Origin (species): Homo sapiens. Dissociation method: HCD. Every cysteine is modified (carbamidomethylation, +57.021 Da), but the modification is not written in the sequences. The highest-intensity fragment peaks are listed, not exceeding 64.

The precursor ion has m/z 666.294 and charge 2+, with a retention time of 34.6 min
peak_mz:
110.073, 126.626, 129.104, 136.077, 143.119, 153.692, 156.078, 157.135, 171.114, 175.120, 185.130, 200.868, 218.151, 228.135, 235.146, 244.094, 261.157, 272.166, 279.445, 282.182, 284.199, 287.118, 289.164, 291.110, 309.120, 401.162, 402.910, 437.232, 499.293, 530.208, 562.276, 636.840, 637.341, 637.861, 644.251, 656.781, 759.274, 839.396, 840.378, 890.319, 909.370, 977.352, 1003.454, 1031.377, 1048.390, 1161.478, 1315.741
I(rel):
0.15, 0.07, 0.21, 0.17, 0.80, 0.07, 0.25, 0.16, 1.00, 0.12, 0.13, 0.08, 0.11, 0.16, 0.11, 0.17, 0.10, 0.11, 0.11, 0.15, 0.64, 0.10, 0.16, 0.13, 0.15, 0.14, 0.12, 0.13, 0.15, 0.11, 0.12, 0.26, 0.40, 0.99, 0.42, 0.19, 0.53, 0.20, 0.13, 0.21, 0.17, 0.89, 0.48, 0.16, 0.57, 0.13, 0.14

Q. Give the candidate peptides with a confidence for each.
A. AVLASMDNENMH (0.99)

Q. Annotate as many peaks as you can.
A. 171.114 is b2+; 977.352 is y8+; 143.119 is a2+; 284.199 is b3+; 1048.390 is y9+; 759.274 is y6+; 644.251 is y5+; 156.078 is y1+; 890.319 is y7+; 244.094 is int. NE; 157.135 is int. LA-CO; 110.073 is imm. H; 401.162 is y3+; 1161.478 is y10+; 185.130 is int. LA; 530.208 is y4+; 287.118 is y2+

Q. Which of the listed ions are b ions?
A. b2 and b3.

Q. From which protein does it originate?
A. Isocitrate dehydrogenase [NAD] subunit gamma, mitochondrial (IDH3G, P51553), residues 351 to 362.